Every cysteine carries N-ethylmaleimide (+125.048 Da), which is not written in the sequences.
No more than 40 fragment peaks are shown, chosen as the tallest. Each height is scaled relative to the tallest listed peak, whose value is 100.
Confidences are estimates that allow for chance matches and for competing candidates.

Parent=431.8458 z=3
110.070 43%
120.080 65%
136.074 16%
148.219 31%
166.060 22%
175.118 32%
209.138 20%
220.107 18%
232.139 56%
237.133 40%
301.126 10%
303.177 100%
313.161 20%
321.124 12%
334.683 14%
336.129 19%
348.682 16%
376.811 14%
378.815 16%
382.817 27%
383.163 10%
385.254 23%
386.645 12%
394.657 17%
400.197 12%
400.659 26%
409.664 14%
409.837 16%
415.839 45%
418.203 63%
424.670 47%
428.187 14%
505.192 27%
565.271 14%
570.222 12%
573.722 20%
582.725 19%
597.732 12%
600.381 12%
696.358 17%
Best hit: no reliable match

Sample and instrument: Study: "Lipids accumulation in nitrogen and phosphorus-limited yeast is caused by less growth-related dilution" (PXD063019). Species listed for the study: Yarrowia lipolytica and Rhodotorula toruloides. Sample conditions: strain: IFO0880; material: cells; method: label-free data-dependent acquisition, Orbitrap Fusion Lumos. The protein sample was treated with trypsin for digestion. Dissociation method: HCD.